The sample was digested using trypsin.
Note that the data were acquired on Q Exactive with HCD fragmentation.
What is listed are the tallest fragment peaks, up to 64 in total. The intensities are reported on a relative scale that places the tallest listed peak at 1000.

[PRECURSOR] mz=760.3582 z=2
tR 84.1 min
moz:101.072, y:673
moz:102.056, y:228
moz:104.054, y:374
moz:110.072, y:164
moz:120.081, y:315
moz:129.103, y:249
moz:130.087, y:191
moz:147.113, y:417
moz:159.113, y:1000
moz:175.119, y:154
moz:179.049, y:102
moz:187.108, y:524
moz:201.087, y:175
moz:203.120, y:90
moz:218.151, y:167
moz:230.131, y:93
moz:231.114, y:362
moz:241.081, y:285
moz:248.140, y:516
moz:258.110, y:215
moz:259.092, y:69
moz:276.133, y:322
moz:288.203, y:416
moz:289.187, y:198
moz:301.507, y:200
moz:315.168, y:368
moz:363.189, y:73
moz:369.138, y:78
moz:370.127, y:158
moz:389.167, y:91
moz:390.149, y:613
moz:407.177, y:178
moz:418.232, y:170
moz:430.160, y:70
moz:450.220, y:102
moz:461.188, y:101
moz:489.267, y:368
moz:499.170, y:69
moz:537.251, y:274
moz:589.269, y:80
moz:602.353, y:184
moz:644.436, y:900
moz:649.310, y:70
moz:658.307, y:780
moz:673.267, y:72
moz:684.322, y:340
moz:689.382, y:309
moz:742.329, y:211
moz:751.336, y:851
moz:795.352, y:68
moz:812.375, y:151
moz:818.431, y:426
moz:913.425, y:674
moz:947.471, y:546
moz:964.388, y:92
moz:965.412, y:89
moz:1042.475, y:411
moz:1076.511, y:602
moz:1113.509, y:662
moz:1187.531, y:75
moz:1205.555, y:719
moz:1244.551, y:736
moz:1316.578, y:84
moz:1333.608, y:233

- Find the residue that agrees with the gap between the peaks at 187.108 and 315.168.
  The spacing of 128.060 matches glutamine (Q), whose residue mass is 128.059.

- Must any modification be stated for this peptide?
  None.

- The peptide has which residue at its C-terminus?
  Residue: lysine (K).

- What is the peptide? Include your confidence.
  SVQEEEESLAEAAK
Match probability: 0.99
Other contenders: n/a

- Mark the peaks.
  147.113: y1 +K
218.151: y2 +A
289.187: y3 +A
418.232: y4 +E
489.267: y5 +A
602.353: y6 +L
689.382: y7 +S
818.431: y8 +E
947.471: y9 +E
1076.511: y10 +E
1205.555: y11 +E
1333.608: y12 +Q
187.108: b2 +SV
315.168: b3 +Q
129.103: y1-H2O
130.087: y1-NH3
1187.531: y11-H2O
1316.578: y12-NH3
658.307: y12-H2O 2+
159.113: a2
101.072: Q immonium
102.056: E immonium